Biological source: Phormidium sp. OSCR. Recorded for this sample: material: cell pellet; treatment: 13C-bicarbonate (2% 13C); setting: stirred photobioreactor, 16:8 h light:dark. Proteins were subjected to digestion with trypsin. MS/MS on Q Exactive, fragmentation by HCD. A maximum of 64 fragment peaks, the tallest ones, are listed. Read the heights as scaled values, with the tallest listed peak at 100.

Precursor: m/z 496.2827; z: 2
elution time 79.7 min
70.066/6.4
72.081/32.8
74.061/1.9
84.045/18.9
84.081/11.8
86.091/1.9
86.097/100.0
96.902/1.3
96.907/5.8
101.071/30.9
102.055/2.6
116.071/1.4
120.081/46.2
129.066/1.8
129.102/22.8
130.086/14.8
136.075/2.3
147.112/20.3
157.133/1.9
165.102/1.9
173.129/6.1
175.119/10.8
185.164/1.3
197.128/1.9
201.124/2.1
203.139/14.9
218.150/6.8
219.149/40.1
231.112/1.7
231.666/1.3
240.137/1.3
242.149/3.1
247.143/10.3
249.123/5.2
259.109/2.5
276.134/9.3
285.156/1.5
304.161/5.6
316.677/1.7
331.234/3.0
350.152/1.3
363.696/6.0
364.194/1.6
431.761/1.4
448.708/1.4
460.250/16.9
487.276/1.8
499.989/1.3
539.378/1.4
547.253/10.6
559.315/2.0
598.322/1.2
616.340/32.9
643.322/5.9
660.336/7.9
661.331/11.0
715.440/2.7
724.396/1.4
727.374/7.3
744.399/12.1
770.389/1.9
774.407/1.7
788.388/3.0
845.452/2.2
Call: EFIRDLAK - 0.80; else EFLRDLAK - 0.10
Mass alone cannot separate the I and L versions.
Fragment annotation for the first candidate:
70.066/6.4 = unassigned
72.081/32.8 = unassigned
74.061/1.9 = unassigned
84.045/18.9 = imm(E-H2O)
84.081/11.8 = imm(K-NH3)
86.091/1.9 = unassigned
86.097/100.0 = imm(L/I)
96.902/1.3 = unassigned
96.907/5.8 = unassigned
101.071/30.9 = unassigned
102.055/2.6 = a(1)
116.071/1.4 = unassigned
120.081/46.2 = imm(F)
129.066/1.8 = unassigned
129.102/22.8 = y(1)-H2O
130.086/14.8 = y(1)-NH3
136.075/2.3 = unassigned
147.112/20.3 = y(1)
157.133/1.9 = unassigned
165.102/1.9 = unassigned
173.129/6.1 = unassigned
175.119/10.8 = unassigned
185.164/1.3 = unassigned
197.128/1.9 = unassigned
201.124/2.1 = y(2)-NH3
203.139/14.9 = unassigned
218.150/6.8 = y(2)
219.149/40.1 = unassigned
231.112/1.7 = unassigned
231.666/1.3 = unassigned
240.137/1.3 = unassigned
242.149/3.1 = unassigned
247.143/10.3 = unassigned
249.123/5.2 = a(2)
259.109/2.5 = b(2)-H2O
276.134/9.3 = unassigned
285.156/1.5 = unassigned
304.161/5.6 = unassigned
316.677/1.7 = unassigned
331.234/3.0 = y(3)
350.152/1.3 = unassigned
363.696/6.0 = unassigned
364.194/1.6 = unassigned
431.761/1.4 = y(7)++
448.708/1.4 = unassigned
460.250/16.9 = unassigned
487.276/1.8 = precursor-H2O++
499.989/1.3 = unassigned
539.378/1.4 = unassigned
547.253/10.6 = unassigned
559.315/2.0 = unassigned
598.322/1.2 = unassigned
616.340/32.9 = unassigned
643.322/5.9 = b(5)-H2O
660.336/7.9 = unassigned
661.331/11.0 = b(5)
715.440/2.7 = y(6)
724.396/1.4 = unassigned
727.374/7.3 = unassigned
744.399/12.1 = unassigned
770.389/1.9 = unassigned
774.407/1.7 = b(6)
788.388/3.0 = unassigned
845.452/2.2 = b(7)